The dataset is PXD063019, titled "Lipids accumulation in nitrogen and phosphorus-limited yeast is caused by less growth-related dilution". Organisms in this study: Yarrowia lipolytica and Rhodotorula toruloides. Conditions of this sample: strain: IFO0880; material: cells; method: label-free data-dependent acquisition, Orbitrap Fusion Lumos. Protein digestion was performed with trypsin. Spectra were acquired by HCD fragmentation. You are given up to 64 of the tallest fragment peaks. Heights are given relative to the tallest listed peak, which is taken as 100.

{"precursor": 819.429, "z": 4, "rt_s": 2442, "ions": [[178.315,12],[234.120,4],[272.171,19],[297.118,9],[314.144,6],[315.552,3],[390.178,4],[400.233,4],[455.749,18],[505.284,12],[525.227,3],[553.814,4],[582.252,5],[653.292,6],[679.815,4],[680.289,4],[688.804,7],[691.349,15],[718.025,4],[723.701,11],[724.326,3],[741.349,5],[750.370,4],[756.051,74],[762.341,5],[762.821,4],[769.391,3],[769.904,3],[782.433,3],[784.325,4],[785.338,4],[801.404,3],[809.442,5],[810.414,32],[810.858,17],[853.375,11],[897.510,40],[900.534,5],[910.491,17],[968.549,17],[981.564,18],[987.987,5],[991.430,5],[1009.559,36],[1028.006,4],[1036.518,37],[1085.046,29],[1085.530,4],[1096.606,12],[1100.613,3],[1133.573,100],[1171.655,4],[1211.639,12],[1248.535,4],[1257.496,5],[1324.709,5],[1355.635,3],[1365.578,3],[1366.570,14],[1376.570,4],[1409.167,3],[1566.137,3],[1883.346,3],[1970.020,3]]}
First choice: LVRPGMQQVPPPPSQQQAQGQNVQHGLAQR
Probability: 60%
Fragment matches: y21++ (1133.573); y21+++ (756.051); y19++ (1036.518); b9 (1009.559); y20++ (1085.046); a9 (981.564); b8++ (455.749); b8 (910.491); y19+++ (691.349); b9++ (505.284); y20+++ (723.701); QGQ internal (314.144); y7 (809.442); y18++ (987.987); b10++ (553.814); y19-NH3++ (1028.006); b7 (782.433)